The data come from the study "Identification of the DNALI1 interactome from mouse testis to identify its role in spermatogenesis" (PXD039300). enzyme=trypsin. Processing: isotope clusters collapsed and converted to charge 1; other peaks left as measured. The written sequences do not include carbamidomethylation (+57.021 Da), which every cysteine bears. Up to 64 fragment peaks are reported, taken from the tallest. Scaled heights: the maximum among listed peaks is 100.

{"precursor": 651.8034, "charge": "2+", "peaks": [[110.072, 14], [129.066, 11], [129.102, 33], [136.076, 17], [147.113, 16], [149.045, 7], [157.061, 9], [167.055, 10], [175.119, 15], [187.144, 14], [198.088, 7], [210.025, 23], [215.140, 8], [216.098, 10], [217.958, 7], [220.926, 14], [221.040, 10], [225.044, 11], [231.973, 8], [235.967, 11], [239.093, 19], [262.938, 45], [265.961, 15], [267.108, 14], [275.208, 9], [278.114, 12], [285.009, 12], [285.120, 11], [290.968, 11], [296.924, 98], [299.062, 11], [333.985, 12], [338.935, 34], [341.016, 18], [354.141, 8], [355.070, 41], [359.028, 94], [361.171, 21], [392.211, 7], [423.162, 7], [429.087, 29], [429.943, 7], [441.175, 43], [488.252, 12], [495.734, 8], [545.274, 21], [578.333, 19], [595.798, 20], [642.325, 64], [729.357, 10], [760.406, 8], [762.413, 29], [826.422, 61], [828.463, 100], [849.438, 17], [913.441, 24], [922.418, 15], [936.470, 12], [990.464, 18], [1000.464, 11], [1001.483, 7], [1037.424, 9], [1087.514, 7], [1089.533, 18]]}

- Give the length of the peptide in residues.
  Its length is 14 residues.

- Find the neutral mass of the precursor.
  1301.592 Da. Working: subtract the proton mass 1.00728 from the m/z, then multiply by 2.

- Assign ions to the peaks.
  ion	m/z
y1 +K	147.113
y4 +PPM[Oxidation]	488.252
y5 +G	545.274
y6 +P	642.325
y7 +S	729.357
y9 +SP	913.441
y11 +SS	1087.514
b2 +AG	129.066
b3 +S	216.098
y1-H2O	129.102
y8-CH4SO	762.413
y9-CH4SO	849.438
y10-CH4SO	936.470
b3-H2O	198.088
b4-H2O	285.120

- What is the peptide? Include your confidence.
  * AGSSSSPSPGPPM[Oxidation]K (0.85)
* AGSSSSPSPGP[Oxidation]PMK (0.05)
* AGSSSSPSPGPP[Oxidation]MK (0.05)

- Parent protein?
  Nuclear transition protein 2 (Tnp2, P11378), residues 47 to 60.

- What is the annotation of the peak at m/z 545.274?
  m/z 545.274 corresponds to y5, i.e. the last 5 residues (GPPMK), charge 1+.

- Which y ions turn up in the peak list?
  y1, y4, y5, y6, y7, y9 and y11.

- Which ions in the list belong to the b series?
  b2 and b3.